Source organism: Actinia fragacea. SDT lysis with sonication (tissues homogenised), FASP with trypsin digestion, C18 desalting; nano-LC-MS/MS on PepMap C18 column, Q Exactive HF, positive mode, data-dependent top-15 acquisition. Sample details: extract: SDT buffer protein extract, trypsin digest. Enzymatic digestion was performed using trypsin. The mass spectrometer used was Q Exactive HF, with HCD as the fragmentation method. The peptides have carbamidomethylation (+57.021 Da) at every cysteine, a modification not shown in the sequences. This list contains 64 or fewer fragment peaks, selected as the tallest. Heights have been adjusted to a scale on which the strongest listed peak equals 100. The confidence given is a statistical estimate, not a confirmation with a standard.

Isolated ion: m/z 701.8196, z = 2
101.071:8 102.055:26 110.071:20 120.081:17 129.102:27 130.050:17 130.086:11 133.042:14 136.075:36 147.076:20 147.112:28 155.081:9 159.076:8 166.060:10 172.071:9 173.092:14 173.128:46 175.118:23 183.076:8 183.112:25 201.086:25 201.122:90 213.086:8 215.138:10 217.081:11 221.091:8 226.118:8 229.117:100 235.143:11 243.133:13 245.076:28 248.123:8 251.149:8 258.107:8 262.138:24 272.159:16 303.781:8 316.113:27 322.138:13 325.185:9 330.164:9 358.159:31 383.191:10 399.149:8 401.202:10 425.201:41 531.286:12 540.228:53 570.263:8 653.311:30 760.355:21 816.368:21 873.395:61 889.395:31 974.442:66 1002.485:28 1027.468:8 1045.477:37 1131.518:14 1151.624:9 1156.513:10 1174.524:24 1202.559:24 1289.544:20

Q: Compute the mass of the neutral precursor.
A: Taking the proton mass 1.00728 off the m/z and then multiplying by 2 gives 1401.625 Da.

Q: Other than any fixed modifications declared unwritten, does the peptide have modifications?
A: Yes. Modification list: deamidation on N2.

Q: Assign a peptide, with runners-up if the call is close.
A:
* LN(deam)EATGYIDYDK (very high, 99%)

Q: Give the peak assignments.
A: 229.117 -> b2, 201.122 -> a2, 974.442 -> y8, 873.395 -> y7, 540.228 -> y4, 425.201 -> y3, 1045.477 -> y9, 136.075 -> imm Y, 358.159 -> b3, 653.311 -> y5, 147.112 -> y1, 245.076 -> internal N(deam)E, 316.113 -> internal N(deam)EA, 129.102 -> y1-H2O, 102.055 -> imm E, 201.086 -> internal EA, 1174.524 -> y10, 262.138 -> y2, 816.368 -> y6, 1289.544 -> y11, 173.092 -> internal AT, 322.138 -> internal TGY, 130.086 -> y1-NH3, 217.081 -> internal N(deam)E-CO, 1156.513 -> y10-H2O, 330.164 -> a3, 155.081 -> internal AT-H2O, 183.076 -> internal EA-H2O, 1027.468 -> y9-H2O, 159.076 -> internal TG, 221.091 -> internal GY

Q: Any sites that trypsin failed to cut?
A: The peptide contains none.

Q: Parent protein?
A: Serine hydroxymethyltransferase (LOC116295461, A0A6P8HUZ8, Actinia tenebrosa), residues 187 to 198.

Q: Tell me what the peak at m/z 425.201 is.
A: The annotation at m/z 425.201 is y3, which stands for the last 3 residues (YDK), charge 1+.

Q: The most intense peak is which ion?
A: Assignment for m/z 229.117: b2, i.e. the first 2 residues (LN), charge 1+.